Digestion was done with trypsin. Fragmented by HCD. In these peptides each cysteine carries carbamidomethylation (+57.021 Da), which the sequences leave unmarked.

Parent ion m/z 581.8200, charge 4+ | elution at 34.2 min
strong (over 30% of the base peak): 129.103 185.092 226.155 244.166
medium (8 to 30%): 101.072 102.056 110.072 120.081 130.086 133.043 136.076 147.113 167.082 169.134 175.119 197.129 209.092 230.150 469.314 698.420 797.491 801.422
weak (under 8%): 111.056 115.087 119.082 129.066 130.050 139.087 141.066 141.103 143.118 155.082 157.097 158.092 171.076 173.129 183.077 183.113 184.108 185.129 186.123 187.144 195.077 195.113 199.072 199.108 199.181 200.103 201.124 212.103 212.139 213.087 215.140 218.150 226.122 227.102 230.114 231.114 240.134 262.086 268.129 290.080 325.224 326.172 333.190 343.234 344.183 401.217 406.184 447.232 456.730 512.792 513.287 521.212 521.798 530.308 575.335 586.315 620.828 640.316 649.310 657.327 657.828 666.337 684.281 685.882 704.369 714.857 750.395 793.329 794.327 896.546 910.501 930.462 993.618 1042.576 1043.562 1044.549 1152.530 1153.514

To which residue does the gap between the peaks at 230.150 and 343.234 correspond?
The spacing comes out at 113.084. That corresponds to leucine or isoleucine (L/I), residue mass 113.084.

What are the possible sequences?
TKIKELNNTCEPVVTQPKPK
ID confidence: 0.99
Lower-ranked matches: -

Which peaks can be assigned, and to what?
101.072,imm(Q)
102.056,imm(E)
129.103,y1-H2O
130.086,y1-NH3
133.043,imm(C(cam))
147.113,y1
212.139,b2-H2O
226.155,y2-H2O
230.150,b2
244.166,y2
325.224,b3-H2O
326.172,internal EPV
343.234,b3
469.314,y4
512.792,b9-H2O²⁺
513.287,b9-NH3²⁺
521.798,b9²⁺
657.327,b11-H2O²⁺
657.828,b11-NH3²⁺
666.337,b11²⁺
698.420,y6
714.857,b12²⁺
797.491,y7
993.618,y9

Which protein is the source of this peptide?
Heat shock protein 105 kDa (HSPH1, Q92598), residues 787 to 806.

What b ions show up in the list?
b2, b3, b9, b11 and b12.

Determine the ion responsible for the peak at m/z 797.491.
m/z 797.491 represents y7, namely the last 7 residues (VTQPKPK), charge 1+.

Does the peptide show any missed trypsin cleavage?
Missed cleavages: 2; C-terminal to K2 and K4.